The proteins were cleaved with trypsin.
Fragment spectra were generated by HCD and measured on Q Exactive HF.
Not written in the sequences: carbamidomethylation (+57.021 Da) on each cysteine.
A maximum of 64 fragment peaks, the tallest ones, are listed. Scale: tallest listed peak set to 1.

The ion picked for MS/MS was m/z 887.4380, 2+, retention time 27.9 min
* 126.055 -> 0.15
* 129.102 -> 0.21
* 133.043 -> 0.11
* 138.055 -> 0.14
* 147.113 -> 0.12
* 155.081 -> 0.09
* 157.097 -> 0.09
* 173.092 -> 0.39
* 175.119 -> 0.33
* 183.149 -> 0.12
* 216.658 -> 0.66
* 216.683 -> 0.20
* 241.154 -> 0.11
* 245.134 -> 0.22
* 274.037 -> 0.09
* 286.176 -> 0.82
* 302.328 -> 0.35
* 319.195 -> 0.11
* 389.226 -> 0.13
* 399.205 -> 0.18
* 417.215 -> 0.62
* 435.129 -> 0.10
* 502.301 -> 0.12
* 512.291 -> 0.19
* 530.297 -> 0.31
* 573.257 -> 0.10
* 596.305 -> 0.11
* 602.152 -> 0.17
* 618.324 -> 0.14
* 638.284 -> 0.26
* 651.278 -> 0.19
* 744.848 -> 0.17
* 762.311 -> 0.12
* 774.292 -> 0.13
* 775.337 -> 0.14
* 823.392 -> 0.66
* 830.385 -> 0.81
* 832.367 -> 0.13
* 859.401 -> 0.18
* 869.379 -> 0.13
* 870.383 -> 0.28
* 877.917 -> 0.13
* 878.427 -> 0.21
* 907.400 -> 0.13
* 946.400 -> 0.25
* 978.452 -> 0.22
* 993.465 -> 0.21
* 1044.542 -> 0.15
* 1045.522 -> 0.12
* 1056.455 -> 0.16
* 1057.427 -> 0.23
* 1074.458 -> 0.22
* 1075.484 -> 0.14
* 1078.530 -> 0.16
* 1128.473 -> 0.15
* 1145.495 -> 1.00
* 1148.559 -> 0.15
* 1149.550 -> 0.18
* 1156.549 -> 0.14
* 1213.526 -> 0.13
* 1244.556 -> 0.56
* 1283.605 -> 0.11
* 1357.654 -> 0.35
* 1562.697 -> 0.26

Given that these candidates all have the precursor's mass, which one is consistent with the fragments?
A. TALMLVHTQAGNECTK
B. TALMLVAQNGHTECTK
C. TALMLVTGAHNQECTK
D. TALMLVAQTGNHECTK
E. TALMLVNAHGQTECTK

B
Number of matched b and y ions: 12 for A, 15 for B, 10 for C, 12 for D and 11 for E.

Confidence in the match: very high, 99%
Fragment ions:
  129.102 y1-H2O+
  133.043 immonium C(cam)
  147.113 y1+
  155.081 b2-H2O+
  173.092 b2+
  286.176 b3+
  399.205 b4-H2O+
  417.215 b4+
  502.301 a5+
  512.291 b5-H2O+
  530.297 b5+
  573.257 y10++
  638.284 y5+
  744.848 y13++
  775.337 y6+
  832.367 y7+
  878.427 precursor-H2O++
  946.400 y8+
  1056.455 y9-H2O+
  1057.427 y9-NH3+
  1074.458 y9+
  1128.473 y10-NH3+
  1145.495 y10+
  1244.556 y11+
  1357.654 y12+